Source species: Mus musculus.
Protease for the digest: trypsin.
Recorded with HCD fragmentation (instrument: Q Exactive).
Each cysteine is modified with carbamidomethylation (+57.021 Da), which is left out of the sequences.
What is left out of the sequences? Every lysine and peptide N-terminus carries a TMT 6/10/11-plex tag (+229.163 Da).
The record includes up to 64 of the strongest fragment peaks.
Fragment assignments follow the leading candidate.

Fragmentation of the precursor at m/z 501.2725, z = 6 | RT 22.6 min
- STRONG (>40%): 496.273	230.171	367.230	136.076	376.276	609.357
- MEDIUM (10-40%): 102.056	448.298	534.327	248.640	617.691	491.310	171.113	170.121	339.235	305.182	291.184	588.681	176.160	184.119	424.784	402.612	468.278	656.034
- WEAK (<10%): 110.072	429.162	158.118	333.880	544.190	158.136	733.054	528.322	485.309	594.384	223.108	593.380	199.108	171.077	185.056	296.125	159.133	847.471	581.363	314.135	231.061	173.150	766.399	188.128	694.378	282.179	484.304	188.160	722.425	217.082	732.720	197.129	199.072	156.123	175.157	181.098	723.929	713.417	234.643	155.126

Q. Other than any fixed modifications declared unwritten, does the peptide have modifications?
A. No modifications to list.

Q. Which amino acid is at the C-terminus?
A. K = lysine.

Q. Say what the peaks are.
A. y1 +K at 376.276 | y3++ +KD at 424.784 | y4+++ +K at 402.612 | y5+++ +H at 448.298 | y7+++ +EE at 534.327 | y8+++ +Y at 588.681 | y9+++ +S at 617.691 | y10+++ +D at 656.034 | y11+++ +D at 694.378 | y12+++ +D at 732.720 | y13+++ +T at 766.399 | b1 +H at 367.230 | b1++ at 184.119 | b2 +E at 496.273 | b2++ at 248.640 | b3 +L at 609.357 | b3++ at 305.182 | a1 at 339.235 | a2 at 468.278 | a3 at 581.363 | int(PT-CO) at 171.113 | int(PT-H2O) at 181.098 | int(TD-H2O) at 199.072 | int(PT) at 199.108 | int(TD) at 217.082 | int(DD) at 231.061 | int(PTD-H2O) at 296.125 | int(PTD) at 314.135 | int(PTDD) at 429.162 | int(PTDDD) at 544.190 | Imm-E at 102.056 | Imm-H at 110.072 | Imm-Y at 136.076 | intact tag at 230.171 | y12+++ isotope at 733.054

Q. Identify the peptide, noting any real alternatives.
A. HELPTDDDSYEEHKKDK
Probability: 99%

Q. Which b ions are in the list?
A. b1, b2 and b3.

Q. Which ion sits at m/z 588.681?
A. The signal at m/z 588.681 is annotated y8+++: the last 8 residues (YEEHKKDK), charge 3+.

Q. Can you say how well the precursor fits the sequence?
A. Taking 501.2707 as the calculated m/z, the error equals +3.6 ppm.